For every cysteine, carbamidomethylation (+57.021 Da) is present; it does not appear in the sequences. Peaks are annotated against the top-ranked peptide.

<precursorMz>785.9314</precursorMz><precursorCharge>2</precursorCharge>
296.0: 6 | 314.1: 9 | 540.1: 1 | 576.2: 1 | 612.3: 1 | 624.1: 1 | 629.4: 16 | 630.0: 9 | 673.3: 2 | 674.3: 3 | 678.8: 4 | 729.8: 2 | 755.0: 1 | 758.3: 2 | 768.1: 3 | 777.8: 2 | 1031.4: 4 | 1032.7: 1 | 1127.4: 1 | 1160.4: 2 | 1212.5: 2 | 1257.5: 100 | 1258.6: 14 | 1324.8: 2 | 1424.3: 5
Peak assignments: 296.0 b3-18, 314.1 b3, 540.1 b5, 629.4 y10^2+, 674.3 y5, 678.8 y11^2+, 777.8 precursor-17^2+, 1031.4 y8, 1212.5 b10, 1257.5 y10, 1258.6 y10 isotope
Candidates, best first:
1. (+42.01)-ATVPEPLFWEIVK [almost certain]
Formula: C77H115N15O20; Mass error: +2.5 ppm; Explained intensity: 83%; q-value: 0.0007; Residues whose order the peaks leave open: A1-T2, P4-E5, P6-F8, W9-E10, I11-K13

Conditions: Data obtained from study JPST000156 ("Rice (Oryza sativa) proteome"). Organism: Oryza sativa. Sample conditions: material: undifferentiated cultured cells; extract: tryptic digest; fraction: SCX flow-through. Digestion enzyme: trypsin. The instrument in this experiment was LTQ Orbitrap; ions were fragmented by CID. Fragment tolerance: 0.5 m/z.